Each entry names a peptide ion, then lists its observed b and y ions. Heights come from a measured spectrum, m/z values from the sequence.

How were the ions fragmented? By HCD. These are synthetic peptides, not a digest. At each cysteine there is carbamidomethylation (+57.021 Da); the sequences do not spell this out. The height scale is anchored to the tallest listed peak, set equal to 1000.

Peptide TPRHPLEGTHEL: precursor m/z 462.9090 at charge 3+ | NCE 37
132.102 / 180 = y1
199.108 / 20 = b2
246.638 / 70 = b4++
261.145 / 20 = y2
295.164 / 80 = b5++
351.706 / 60 = b6++
355.209 / 470 = b3
398.203 / 200 = y3
416.227 / 80 = b7++
444.738 / 170 = b8++
492.268 / 1000 = b4
495.262 / 90 = b9++
499.251 / 70 = y4
556.273 / 100 = y5
563.791 / 20 = b10++
589.320 / 40 = b5
685.315 / 180 = y6
702.405 / 70 = b6
798.399 / 120 = y7
831.447 / 40 = b7
888.469 / 90 = b8
895.452 / 40 = y8
989.516 / 90 = b9

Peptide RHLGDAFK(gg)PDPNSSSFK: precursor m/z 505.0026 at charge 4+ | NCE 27
147.113 / 60 = y1
204.129 / 30 = b3++
232.640 / 40 = b4++
290.154 / 190 = b5++
294.167 / 160 = b2
325.672 / 170 = b6++
347.186 / 50 = b8+++
379.537 / 10 = b9+++
381.213 / 30 = y3
383.690 / 1000 = y7++
399.206 / 130 = b7++
407.251 / 50 = b3
417.879 / 140 = b10+++
450.230 / 20 = b11+++
464.273 / 20 = b4
468.245 / 70 = y4
488.244 / 10 = b12+++
489.730 / 120 = y9++
520.275 / 410 = b8++
546.266 / 10 = b14+++
555.277 / 220 = y5
568.802 / 20 = b9++
579.300 / 130 = b5
610.799 / 70 = y10++
626.315 / 230 = b10++
650.337 / 220 = b6
669.320 / 160 = y6
674.841 / 10 = b11++
684.333 / 20 = y11++
731.863 / 10 = b12++
766.373 / 530 = y7
797.405 / 160 = b7
805.876 / 10 = y14++
862.418 / 10 = y15++
881.400 / 30 = y8
978.453 / 130 = y9
1039.543 / 50 = b8

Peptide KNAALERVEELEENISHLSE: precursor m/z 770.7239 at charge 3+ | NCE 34
148.060 / 432 = y1
235.092 / 387 = y2
243.145 / 250 = b2
314.182 / 159 = b3
348.177 / 159 = y3
385.219 / 68 = b4
392.227 / 45 = b7++
485.235 / 568 = y4
498.303 / 68 = b5
506.283 / 136 = b9++
570.804 / 296 = b10++
572.267 / 454 = y5
627.346 / 341 = b6
685.352 / 91 = y6
691.867 / 364 = b12++
756.389 / 500 = b13++
799.394 / 159 = y7
813.410 / 1000 = b14++
842.413 / 45 = y14++
869.952 / 318 = b15++
906.934 / 45 = y15++
913.468 / 500 = b16++
928.437 / 91 = y8
963.476 / 114 = y16++
981.998 / 136 = b17++
998.995 / 136 = y17++
1011.558 / 91 = b9
1034.513 / 296 = y18++
1057.480 / 68 = y9
1091.535 / 409 = y19++
1140.601 / 114 = b10
1170.564 / 45 = y10
1253.685 / 45 = b11

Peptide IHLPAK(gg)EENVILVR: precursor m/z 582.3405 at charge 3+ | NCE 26
175.119 / 110 = y1
251.150 / 610 = b2
274.187 / 100 = y2
364.234 / 570 = b3
387.271 / 260 = y3
387.735 / 50 = b6++
452.256 / 70 = b7++
500.355 / 650 = y4
516.777 / 90 = b8++
532.324 / 60 = b5
573.799 / 100 = b9++
599.424 / 250 = y5
607.349 / 50 = y9++
623.333 / 170 = b10++
642.867 / 50 = y10++
679.875 / 50 = b11++
691.394 / 1000 = y11++
713.467 / 340 = y6
736.417 / 20 = b12++
747.936 / 650 = y12++
774.462 / 40 = b6
816.465 / 40 = y13++
842.509 / 150 = y7
971.552 / 120 = y8
1032.547 / 60 = b8

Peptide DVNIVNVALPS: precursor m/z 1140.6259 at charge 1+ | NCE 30
203.103 / 110 = y2
329.146 / 1000 = b3
442.230 / 980 = b4
541.298 / 440 = b5
655.341 / 320 = b6
754.409 / 630 = b7
825.446 / 460 = b8
938.531 / 120 = b9

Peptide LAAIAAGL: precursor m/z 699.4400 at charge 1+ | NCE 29
132.102 / 54 = y1
185.128 / 95 = b2
256.166 / 270 = b3
260.160 / 459 = y3
369.250 / 257 = b4
440.287 / 1000 = b5
444.282 / 95 = y5
515.319 / 176 = y6
568.345 / 811 = b7
586.356 / 68 = y7

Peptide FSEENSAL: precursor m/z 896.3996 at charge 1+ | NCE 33
132.102 / 163 = y1
203.139 / 140 = y2
235.108 / 930 = b2
290.171 / 186 = y3
364.150 / 860 = b3
404.214 / 163 = y4
493.193 / 1000 = b4
607.236 / 349 = b5
694.268 / 395 = b6

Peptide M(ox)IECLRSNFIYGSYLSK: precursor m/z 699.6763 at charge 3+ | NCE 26
147.113 / 51 = y1
234.145 / 64 = y2
261.127 / 167 = b2
347.229 / 26 = y3
390.169 / 90 = b3
409.208 / 51 = y7++
410.196 / 13 = b6++
510.292 / 13 = y4
510.734 / 154 = b8++
584.268 / 321 = b9++
597.324 / 13 = y5
640.810 / 38 = b10++
654.346 / 269 = y6
717.872 / 90 = y12++
722.342 / 13 = b11++
774.414 / 51 = y13++
817.409 / 590 = y7
819.385 / 13 = b6
854.430 / 256 = y14++
918.951 / 1000 = y15++
930.493 / 141 = y8
975.493 / 115 = y16++
1020.460 / 77 = b8
1077.562 / 26 = y9
1167.529 / 90 = b9
1278.636 / 13 = y11
1280.613 / 51 = b10

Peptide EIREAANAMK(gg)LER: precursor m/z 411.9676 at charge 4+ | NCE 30
175.119 / 310 = y1
209.126 / 20 = y3++
243.134 / 40 = b2
304.162 / 470 = y2
330.195 / 150 = y4++
395.716 / 210 = y5++
399.235 / 50 = b3
417.246 / 1000 = y3
428.220 / 60 = b8++
431.234 / 160 = y6++
468.246 / 30 = y11+++
488.256 / 30 = y7++
493.740 / 20 = b9++
523.774 / 20 = y8++
528.278 / 50 = b4
599.315 / 130 = b5
659.383 / 670 = y4
670.352 / 150 = b6
671.351 / 30 = b11++
784.395 / 90 = b7
790.424 / 260 = y5
855.432 / 60 = b8
861.461 / 90 = y6
986.472 / 30 = b9

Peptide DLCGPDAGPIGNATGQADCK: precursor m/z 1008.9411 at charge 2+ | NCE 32
147.113 / 60 = y1
229.118 / 160 = b2
307.143 / 540 = y2
389.149 / 190 = b3
422.170 / 280 = y3
446.170 / 90 = b4
493.208 / 350 = y4
543.223 / 20 = b5
616.290 / 80 = y12++
621.266 / 90 = y5
644.801 / 60 = y13++
658.250 / 80 = b6
678.288 / 540 = y6
680.320 / 40 = y14++
729.287 / 280 = b7
779.335 / 480 = y7
786.360 / 430 = y16++
814.870 / 330 = y17++
850.372 / 350 = y8
883.361 / 20 = b9
894.886 / 180 = y18++
964.415 / 210 = y9
996.445 / 80 = b10
1021.437 / 950 = y10
1053.467 / 40 = b11
1134.521 / 60 = y11
1231.574 / 750 = y12
1238.547 / 20 = b13
1288.595 / 1000 = y13
1359.632 / 170 = y14
1474.659 / 40 = y15
1571.712 / 80 = y16
1628.733 / 60 = y17

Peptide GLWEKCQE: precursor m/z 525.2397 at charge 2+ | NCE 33
148.060 / 368 = y1
171.113 / 411 = b2
276.119 / 63 = y2
357.192 / 179 = b3
436.150 / 474 = y3
440.187 / 232 = y6++
564.245 / 1000 = y4
693.287 / 989 = y5
774.360 / 84 = b6
879.367 / 790 = y6